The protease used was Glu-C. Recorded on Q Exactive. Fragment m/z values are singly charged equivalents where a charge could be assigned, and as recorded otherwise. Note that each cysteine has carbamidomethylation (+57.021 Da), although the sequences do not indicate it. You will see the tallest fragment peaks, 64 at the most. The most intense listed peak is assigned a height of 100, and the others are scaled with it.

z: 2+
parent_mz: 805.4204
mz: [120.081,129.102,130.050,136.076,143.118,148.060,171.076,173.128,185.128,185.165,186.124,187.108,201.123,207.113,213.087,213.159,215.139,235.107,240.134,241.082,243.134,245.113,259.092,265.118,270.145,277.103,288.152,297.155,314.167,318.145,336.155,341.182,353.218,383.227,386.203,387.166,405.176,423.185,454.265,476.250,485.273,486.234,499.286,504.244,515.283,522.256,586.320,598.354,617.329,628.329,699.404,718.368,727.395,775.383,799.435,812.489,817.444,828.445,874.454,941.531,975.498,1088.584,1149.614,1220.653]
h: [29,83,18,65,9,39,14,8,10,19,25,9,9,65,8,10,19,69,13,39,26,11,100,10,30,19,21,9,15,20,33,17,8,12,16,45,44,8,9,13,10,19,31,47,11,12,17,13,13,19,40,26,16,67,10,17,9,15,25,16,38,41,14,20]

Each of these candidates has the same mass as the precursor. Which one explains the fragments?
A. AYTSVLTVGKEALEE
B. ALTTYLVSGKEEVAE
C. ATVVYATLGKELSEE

A, peptide AYTSVLTVGKEALEE. b and y ions matched in the spectrum: 13 for A, 2 for B and 2 for C.

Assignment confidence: high
Labelled peaks: [(148.060, "y1 +E"), (277.103, "y2 +E"), (718.368, "y6"), (775.383, "y7 +G"), (874.454, "y8 +V"), (975.498, "y9 +T"), (1088.584, "y10 +L"), (235.107, "b2 +AY"), (336.155, "b3 +T"), (423.185, "b4 +S"), (522.256, "b5 +V"), (1149.614, "b11"), (1220.653, "b12 +A"), (130.050, "y1-H2O"), (259.092, "y2-H2O"), (318.145, "b3-H2O"), (405.176, "b4-H2O"), (504.244, "b5-H2O"), (617.329, "b6-H2O"), (817.444, "b8-H2O"), (207.113, "a2"), (173.128, "int TV-CO"), (185.128, "int AL"), (185.165, "int VL-CO"), (186.124, "int GK"), (187.108, "int SV"), (201.123, "int TV"), (213.159, "int VL"), (215.139, "int LT"), (243.134, "int LE"), (265.118, "int YT"), (386.203, "int GKEA"), (136.076, "immonium Y")]